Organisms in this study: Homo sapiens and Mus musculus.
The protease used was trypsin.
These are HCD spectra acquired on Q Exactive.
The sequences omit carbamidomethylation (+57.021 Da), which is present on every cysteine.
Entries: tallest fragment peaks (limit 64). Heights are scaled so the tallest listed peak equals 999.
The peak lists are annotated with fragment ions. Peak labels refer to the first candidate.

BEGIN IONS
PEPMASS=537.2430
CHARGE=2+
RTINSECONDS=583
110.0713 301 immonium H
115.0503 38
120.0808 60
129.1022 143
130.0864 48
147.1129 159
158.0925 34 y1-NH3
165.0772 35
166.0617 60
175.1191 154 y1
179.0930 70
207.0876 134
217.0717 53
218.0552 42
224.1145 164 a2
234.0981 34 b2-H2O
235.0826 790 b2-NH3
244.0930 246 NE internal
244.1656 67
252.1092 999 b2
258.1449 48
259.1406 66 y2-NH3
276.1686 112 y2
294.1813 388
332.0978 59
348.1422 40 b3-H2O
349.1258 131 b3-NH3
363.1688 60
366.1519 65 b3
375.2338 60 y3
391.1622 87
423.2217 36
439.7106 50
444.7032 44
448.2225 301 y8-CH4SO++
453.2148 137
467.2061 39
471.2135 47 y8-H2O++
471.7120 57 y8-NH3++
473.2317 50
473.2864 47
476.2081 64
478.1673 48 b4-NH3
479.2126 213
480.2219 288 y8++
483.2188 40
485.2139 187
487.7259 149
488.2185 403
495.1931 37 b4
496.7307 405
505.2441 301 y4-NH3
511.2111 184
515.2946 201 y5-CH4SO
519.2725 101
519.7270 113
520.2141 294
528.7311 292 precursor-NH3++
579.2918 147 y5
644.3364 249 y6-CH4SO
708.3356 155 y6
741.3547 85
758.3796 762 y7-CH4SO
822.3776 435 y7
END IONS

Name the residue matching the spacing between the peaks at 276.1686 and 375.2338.
gap=99.0652; residue=valine (V); residue mass=99.0684

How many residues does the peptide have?
Residues: 9.

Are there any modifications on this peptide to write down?
Yes, it has oxidation on M6.

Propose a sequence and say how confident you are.
NHNEGM(ox)VTR
Chance of being right: 0.99

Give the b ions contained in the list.
b2, b3 and b4.

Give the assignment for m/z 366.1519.
m/z: 366.1519 | Ion: b3 | Description: the first 3 residues (NHN), charge 1+

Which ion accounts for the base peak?
The ion at m/z 252.1092 is b2, corresponding to the first 2 residues (NH), charge 1+.

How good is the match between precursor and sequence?
The mass error is -0.5 ppm, as the calculated m/z is 537.2433.